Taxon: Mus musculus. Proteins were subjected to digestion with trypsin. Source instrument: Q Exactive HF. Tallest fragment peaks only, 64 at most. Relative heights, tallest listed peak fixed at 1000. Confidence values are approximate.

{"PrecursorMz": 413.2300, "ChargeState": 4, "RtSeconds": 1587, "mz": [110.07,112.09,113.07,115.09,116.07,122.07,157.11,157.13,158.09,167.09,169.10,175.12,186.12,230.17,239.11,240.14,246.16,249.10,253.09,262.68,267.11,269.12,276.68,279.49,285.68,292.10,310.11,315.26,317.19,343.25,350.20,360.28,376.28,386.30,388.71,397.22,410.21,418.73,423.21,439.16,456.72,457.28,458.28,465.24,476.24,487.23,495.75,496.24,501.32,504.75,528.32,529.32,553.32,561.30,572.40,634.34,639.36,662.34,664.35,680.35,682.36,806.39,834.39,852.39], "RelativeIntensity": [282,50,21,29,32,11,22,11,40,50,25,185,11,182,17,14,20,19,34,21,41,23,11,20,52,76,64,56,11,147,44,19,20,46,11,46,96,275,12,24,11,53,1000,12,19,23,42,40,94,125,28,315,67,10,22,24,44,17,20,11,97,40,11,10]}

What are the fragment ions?
175.12 [y1 +R]; 246.16 [y2 +A]; 317.19 [y3 +A]; 285.68 [y5 2+ +RP]; 350.20 [y6 2+ +E]; 418.73 [y7 2+ +H]; 279.49 [y7 3+]; 476.24 [y8 2+ +D]; 504.75 [y9 2+ +G]; 561.30 [y10 2+ +I]; 343.25 [b1 +[TMT6plex]-L]; 458.28 [b2 +D]; 529.32 [b3 +A]; 157.11 [y1-H2O]; 158.09 [y1-NH3]; 397.22 [y4-NH3]; 553.32 [y5-NH3]; 682.36 [y6-NH3]; 410.21 [y7-NH3 2+]; 495.75 [y9-H2O 2+]; 496.24 [y9-NH3 2+]; 315.26 [a1]; 501.32 [a3]; 169.10 [int(PA)]; 239.11 [int(HE-CO)]; 240.14 [int(PAA)]; 249.10 [int(HE-H2O)]; 253.09 [int(DH)]; 267.11 [int(HE)]; 310.11 [int(GDH)]; 423.21 [int(HER)]; 439.16 [int(GDHE)]; 110.07 [Imm-H]; 112.09 [Imm-R-NH3]; 230.17 [tag ion]

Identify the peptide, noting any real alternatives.
[TMT6plex]-LDAIGDHERPAAR
ID confidence: 99%

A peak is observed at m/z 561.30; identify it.
m/z 561.30 is identified as y10 2+, representing the last 10 residues (IGDHERPAAR), charge 2+.

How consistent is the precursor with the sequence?
Expected m/z 413.2285; deviation +3.7 ppm.